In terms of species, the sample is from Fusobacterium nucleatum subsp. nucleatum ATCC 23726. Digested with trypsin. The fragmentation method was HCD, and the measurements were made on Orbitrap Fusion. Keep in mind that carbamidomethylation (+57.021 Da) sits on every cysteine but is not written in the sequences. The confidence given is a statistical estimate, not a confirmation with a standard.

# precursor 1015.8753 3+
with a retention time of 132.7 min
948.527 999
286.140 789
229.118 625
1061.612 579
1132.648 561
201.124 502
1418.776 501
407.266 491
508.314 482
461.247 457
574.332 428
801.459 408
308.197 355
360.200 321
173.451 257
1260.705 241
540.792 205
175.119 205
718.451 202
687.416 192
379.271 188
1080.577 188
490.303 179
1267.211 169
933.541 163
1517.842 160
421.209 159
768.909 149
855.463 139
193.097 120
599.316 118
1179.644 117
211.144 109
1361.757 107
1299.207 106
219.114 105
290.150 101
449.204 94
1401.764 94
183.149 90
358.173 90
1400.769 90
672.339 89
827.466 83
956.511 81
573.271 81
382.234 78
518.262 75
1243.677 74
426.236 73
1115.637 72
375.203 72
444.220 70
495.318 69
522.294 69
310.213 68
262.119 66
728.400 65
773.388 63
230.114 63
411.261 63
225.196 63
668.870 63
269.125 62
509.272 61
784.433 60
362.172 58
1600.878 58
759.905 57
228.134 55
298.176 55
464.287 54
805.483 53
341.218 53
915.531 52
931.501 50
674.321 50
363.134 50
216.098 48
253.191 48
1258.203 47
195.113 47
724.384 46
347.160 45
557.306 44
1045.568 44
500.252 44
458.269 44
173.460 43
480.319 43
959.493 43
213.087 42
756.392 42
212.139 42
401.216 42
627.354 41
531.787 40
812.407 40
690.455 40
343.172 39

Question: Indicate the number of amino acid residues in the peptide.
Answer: It contains 28 residues.

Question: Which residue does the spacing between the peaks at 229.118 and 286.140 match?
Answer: Observed difference: 57.022. Matching residue: glycine (G). Residue mass: 57.021.

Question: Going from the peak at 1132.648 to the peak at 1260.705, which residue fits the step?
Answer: That is a gap of 128.057, so it matches glutamine (Q) (residue mass 128.059).

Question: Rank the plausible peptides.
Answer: DLGYPPLVTPLSQM[+15.9949]VGTQAIFNILTGQR [confident, 99%]

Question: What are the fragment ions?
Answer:
- y1, 175.119
- internal PL-CO, 183.149
- internal PP, 195.113
- a2, 201.124
- internal PL, 211.144
- internal SQ, 216.098
- internal NI, 228.134
- b2, 229.118
- internal TQ, 230.114
- internal FN, 262.119
- b3, 286.140
- internal VTP, 298.176
- internal PPL, 308.197
- internal PLV, 310.213
- internal NIL, 341.218
- y3-NH3, 343.172
- internal GTQA, 358.173
- y3, 360.200
- internal SQM[+15.9949], 363.134
- internal IFN, 375.203
- internal PPLV, 407.266
- internal PLVT, 411.261
- a4, 421.209
- internal PLSQ, 426.236
- y4-NH3, 444.220
- b4, 449.204
- y4, 461.247
- internal PPLVT, 508.314
- y5-NH3, 557.306
- internal PLSQM[+15.9949], 573.271
- y5, 574.332
- internal PLSQM[+15.9949]V, 672.339
- y6, 687.416
- a7, 728.400
- b7, 756.392
- y7-NH3, 784.433
- y7, 801.459
- a8, 827.466
- b8, 855.463
- y8-NH3, 931.501
- y8, 948.527
- b9, 956.511
- y19++, 1045.568
- y9, 1061.612
- y10, 1132.648
- y11-NH3, 1243.677
- y11, 1260.705
- y24-CH4SO++, 1267.211
- y24++, 1299.207
- y12, 1361.757
- y13-H2O, 1400.769
- y13-H2O isotope, 1401.764
- y13, 1418.776
- y14, 1517.842
- y15-CH4SO, 1600.878

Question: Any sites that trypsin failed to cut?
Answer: Missed sites: 0.